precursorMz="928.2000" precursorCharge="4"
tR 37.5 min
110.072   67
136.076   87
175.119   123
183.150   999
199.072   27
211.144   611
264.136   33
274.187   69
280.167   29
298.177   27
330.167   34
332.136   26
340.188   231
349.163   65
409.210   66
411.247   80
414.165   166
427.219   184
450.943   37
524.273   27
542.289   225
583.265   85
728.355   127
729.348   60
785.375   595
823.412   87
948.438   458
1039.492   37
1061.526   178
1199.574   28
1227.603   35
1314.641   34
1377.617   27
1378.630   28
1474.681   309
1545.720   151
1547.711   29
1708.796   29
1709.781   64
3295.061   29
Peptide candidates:
1. PLESPPPYRPDEFKPNHYAPSNDIYGGEMHVR	90%
Mods: none
Molecular formula: C167H241N45O50S
Precursor error: +7.8 ppm
Explained intensity: 91%
Protein match: Occludin (OCLN, Q16625)
Measured neutral mass: 3708.771 Da
Order taken from the database: P1-L2, P6-H17, S21-D23, G27-E28
Peak labels: {"y1+": 175.119, "y2+": 274.187, "y3+": 411.247, "y4+": 542.289, "y6+": 728.355, "y7+": 785.375, "y8+": 948.438, "y9+": 1061.526, "y12+": 1377.617, "y13+": 1474.681, "y14+": 1545.720, "y15+": 1708.796, "b2+": 211.144, "b3+": 340.188, "b4+": 427.219, "b5+": 524.273, "b4-H2O+": 409.210, "b30-H2O++": 1709.781, "a2+": 183.150, "internal-LES": 330.167, "internal-PNH": 349.163, "internal-PSND": 414.165, "internal-PNHYA": 583.265, "imm(H)": 110.072, "imm(Y)": 136.076, "y12+ M+1": 1378.630}

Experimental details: The material is from Homo sapiens. Peptides were produced with trypsin as the protease. Fragmented using HCD.